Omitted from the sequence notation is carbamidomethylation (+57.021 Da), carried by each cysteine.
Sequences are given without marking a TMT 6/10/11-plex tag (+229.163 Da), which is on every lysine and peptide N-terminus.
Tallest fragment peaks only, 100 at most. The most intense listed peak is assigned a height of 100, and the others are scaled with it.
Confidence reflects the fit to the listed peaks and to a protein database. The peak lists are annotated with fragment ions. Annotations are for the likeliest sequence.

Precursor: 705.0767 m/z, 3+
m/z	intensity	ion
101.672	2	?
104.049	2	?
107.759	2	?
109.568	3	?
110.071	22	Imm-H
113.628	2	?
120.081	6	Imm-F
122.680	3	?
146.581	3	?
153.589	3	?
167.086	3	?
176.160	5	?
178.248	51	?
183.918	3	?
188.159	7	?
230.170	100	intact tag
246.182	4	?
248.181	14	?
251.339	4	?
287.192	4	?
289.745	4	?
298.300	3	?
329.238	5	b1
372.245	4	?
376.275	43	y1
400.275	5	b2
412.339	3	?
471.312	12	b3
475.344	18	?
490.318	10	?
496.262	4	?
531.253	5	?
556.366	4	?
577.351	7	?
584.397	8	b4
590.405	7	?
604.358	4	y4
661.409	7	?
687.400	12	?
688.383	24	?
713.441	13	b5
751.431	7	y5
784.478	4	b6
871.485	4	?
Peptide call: VAAIEATGAVIHFGNGK (98%)
Theoretical neutral mass: 2112.2097 Da | Mass error: -0.7 ppm | Cleavages seen: 9 of 16 | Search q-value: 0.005 | Species: Homo sapiens | Precursor neutral mass: 2112.208 Da

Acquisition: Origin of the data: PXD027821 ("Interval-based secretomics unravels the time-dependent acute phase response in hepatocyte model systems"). Source species: Homo sapiens. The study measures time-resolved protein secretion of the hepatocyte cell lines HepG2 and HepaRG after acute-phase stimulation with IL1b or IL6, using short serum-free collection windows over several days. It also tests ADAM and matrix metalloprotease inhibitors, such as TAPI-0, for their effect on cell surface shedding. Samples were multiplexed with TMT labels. Sample conditions: material: secretome (cell culture supernatant). Protein digestion was performed with trypsin. Instrument for these spectra: Q Exactive.